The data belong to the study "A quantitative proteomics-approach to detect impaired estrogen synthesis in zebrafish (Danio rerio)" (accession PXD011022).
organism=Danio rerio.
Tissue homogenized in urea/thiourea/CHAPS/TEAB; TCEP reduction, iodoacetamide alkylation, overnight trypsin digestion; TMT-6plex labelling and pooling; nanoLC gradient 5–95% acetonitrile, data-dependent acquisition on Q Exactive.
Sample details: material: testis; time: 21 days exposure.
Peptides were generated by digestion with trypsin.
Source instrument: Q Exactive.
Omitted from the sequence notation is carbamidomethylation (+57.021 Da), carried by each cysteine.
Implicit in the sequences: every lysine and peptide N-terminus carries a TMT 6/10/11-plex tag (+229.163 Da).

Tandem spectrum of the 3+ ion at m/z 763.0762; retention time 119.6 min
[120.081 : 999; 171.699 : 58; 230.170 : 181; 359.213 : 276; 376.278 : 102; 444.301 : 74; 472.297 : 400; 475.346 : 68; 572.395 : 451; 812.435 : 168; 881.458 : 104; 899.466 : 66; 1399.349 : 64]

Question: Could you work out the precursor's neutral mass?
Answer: Take the m/z, subtract 1.00728, multiply what remains by 3, and you get 2286.207 Da.

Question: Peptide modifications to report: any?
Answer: No.

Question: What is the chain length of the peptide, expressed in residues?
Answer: 15 residues.

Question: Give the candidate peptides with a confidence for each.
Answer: EIPQDSFFNFFNPVK (very strong)

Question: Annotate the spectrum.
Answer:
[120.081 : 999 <immonium F>; 171.699 : 58 <n/a>; 230.170 : 181 <tag ion>; 359.213 : 276 <b(1)>; 376.278 : 102 <y(1)>; 444.301 : 74 <a(2)>; 472.297 : 400 <b(2)>; 475.346 : 68 <y(2)>; 572.395 : 451 <y(3)>; 812.435 : 168 <b(5)>; 881.458 : 104 <b(6)-H2O>; 899.466 : 66 <b(6)>; 1399.349 : 64 <n/a>]

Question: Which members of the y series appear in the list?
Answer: y1, y2 and y3.

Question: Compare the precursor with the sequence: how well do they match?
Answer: The calculated m/z is 763.0770, so the error is -1.0 ppm.